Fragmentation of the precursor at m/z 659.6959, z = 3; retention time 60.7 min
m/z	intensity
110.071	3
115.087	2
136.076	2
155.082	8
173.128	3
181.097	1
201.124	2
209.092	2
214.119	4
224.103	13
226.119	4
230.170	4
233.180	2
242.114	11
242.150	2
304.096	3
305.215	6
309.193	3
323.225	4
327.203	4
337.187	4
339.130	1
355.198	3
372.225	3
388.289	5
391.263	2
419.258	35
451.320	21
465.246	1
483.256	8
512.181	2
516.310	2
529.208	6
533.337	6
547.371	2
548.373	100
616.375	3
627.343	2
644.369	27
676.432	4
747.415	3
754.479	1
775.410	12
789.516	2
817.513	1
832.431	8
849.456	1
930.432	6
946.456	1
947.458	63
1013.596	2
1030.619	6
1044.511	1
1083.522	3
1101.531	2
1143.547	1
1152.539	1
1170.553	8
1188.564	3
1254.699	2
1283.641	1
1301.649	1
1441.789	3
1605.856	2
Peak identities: 451.32 (y1 +K[TMTpro]), 548.37 (y2 +P), 676.43 (y3 +Q), 789.52 (y4 +L), 1030.62 (y7 +PGS), 419.26 (b1 +[TMTpro]-N), 516.31 (b2 +P), 644.37 (b3 +Q), 775.41 (b4 +M), 832.43 (b5 +G), 947.46 (b6 +D), 1044.51 (b7 +P), 1101.53 (b8 +G), 1188.56 (b9 +S), 1301.65 (b10 +L), 1013.60 (y7-NH3), 627.34 (b3-NH3), 930.43 (b6-NH3), 1083.52 (b8-H2O), 1170.55 (b9-H2O), 1283.64 (b10-H2O), 391.26 (a1), 616.38 (a3), 747.42 (a4), 155.08 (internal PG), 173.13 (internal SL-CO), 201.12 (internal SL), 224.10 (internal PGS-H2O), 226.12 (internal PQ), 242.11 (internal PGS), 242.15 (internal LQ), 304.10 (internal MGD), 355.20 (internal PGSL), 483.26 (internal PGSLQ), 529.21 (internal PQMGD), 305.22 (intact tag)
Peptide: [TMTpro]-NPQMGDPGSLQPK[TMTpro] - near certain
Chemical formula: C73[13C]14H143N19[15N]4O26S
Matched intensity: 84%
Backbone bonds with an ion: 12 of 12
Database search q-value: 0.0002
Organism: Rattus norvegicus
Measured neutral mass: 1976.066 Da

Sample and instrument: The sample originates from Rattus norvegicus. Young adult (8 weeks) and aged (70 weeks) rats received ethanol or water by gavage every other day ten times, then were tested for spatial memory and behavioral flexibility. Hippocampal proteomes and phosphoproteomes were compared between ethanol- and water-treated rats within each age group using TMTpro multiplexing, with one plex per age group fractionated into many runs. Experimental condition: material: hippocampus; time: young adult (8 weeks old at start); tmt mix: ethanol gavage and water gavage rats; fraction: 2. Proteins were digested with trypsin. The data come from Q Exactive HF.